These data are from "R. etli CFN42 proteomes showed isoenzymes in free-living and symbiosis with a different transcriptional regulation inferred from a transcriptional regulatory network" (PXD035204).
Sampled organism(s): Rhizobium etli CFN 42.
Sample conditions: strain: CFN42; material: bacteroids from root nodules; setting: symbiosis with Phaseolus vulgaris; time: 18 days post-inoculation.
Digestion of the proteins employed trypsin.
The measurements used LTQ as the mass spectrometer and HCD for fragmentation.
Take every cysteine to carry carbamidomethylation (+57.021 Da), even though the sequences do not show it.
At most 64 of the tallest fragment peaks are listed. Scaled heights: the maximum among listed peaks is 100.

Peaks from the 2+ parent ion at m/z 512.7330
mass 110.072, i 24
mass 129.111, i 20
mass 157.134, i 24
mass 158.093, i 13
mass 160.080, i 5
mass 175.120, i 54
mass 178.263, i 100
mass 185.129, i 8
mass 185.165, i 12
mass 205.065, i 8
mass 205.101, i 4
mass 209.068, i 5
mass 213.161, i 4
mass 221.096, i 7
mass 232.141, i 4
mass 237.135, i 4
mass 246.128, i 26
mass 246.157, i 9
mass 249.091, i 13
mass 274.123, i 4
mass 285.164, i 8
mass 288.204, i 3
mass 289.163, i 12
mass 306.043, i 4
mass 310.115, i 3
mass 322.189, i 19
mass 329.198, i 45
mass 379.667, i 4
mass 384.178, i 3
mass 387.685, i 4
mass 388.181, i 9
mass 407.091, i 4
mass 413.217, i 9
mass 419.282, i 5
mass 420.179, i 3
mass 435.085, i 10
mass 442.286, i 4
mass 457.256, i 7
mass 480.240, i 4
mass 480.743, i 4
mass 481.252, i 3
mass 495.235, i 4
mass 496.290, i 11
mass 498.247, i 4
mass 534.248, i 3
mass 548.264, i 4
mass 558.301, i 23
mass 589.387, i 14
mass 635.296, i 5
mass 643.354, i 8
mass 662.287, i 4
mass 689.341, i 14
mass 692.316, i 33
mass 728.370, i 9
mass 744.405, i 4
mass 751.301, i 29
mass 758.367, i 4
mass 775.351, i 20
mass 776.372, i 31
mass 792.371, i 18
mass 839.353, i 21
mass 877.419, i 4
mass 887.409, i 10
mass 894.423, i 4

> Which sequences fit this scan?
1) M[Oxidation]TSMTQPGR (confidence 99%)

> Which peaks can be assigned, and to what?
mz,ion
175.12,y1
329.20,y3
776.37,y7
558.30,y5
689.34,y6
158.09,y1-17
249.09,b2
221.10,a2
457.26,y4
232.14,y2
877.42,y8
758.37,y7-18

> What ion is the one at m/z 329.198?
m/z 329.198 corresponds to y3, i.e. the last 3 residues (PGR), charge 1+.